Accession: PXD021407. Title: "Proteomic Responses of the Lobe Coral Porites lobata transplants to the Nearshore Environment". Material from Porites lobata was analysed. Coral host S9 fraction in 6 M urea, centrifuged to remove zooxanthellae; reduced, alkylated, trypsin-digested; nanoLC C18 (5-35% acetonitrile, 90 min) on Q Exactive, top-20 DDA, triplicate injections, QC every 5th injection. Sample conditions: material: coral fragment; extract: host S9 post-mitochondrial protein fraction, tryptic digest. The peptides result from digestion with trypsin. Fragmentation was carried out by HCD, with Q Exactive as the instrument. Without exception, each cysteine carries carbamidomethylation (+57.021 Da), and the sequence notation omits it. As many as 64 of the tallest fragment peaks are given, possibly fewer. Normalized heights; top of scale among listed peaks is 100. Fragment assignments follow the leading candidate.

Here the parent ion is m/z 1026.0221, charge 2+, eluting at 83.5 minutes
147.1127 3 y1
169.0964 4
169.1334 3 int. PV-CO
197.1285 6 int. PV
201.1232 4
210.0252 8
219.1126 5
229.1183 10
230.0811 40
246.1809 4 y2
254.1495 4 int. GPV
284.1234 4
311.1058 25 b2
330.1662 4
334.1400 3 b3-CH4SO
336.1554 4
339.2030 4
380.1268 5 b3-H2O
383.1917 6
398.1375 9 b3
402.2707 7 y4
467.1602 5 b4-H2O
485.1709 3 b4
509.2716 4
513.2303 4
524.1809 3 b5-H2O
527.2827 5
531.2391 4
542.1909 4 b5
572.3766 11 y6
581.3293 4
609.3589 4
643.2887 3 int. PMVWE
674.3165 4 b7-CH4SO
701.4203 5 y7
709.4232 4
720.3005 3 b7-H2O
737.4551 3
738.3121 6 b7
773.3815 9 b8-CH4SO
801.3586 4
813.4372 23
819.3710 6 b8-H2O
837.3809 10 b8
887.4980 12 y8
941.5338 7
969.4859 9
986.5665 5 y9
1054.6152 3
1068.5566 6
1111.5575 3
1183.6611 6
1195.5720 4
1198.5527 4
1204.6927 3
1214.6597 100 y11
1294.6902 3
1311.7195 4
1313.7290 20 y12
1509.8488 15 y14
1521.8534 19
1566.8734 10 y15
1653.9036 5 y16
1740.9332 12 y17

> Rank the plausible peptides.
{"YM(ox)SSGPVVPMVWEGLGVVK": "99%"}

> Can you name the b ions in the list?
b2, b3, b4, b5, b7 and b8.

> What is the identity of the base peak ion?
m/z 1214.6597 corresponds to y11, i.e. the last 11 residues (PMVWEGLGVVK), charge 1+.

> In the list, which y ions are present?
y1, y2, y4, y6, y7, y8, y9, y11, y12, y14, y15, y16 and y17.